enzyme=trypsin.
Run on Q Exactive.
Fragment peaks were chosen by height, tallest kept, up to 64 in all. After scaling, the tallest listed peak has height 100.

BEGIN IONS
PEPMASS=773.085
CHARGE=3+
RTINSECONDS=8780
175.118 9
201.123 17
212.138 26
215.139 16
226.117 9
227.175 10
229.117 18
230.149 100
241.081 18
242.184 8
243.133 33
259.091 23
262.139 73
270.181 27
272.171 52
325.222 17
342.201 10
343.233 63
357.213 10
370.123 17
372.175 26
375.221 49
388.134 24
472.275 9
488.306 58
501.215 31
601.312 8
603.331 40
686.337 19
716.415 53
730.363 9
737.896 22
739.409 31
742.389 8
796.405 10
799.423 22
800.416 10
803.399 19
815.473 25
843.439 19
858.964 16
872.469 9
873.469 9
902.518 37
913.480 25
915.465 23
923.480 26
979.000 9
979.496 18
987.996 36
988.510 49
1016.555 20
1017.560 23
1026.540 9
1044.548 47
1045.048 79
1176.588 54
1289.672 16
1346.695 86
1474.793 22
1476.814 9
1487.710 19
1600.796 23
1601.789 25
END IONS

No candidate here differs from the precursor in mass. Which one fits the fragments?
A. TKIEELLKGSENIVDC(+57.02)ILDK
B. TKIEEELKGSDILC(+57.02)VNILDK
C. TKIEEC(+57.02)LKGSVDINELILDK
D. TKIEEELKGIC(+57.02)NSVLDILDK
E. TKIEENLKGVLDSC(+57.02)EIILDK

D. Matching b and y ions: 12 for A, 18 for B, 12 for C, 24 for D and 12 for E.

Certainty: high, 99%
Assignments: y2 262.139, y3 375.221, y4 488.306, y5 603.331, y6 716.415, y7 815.473, y8 902.518, y9 1016.555, y10 1176.588, y11 1289.672, y12 1346.695, y13 1474.793, y13^2 737.896, y15^2 858.964, y16^2 923.480, y17^2 987.996, y18^2 1044.548, b2 230.149, b3 343.233, b4 472.275, b5 601.312, b6 730.363, b7 843.439, b16^2 915.465, y3-H2O 357.213, y17-H2O^2 979.000, y17-NH3^2 979.496, b2-H2O 212.138, b3-H2O 325.222, internal LD-CO 201.123, internal IE-CO 215.139, internal IL 227.175, internal LD 229.117, internal EE-H2O 241.081, internal KI 242.184, internal IE 243.133, internal EE 259.091, internal LDI 342.201, internal EEE-H2O 370.123, internal IEE 372.175, internal EEE 388.134, internal IEEE 501.215, y9 M+1 1017.560, y18^2 M+1 1045.048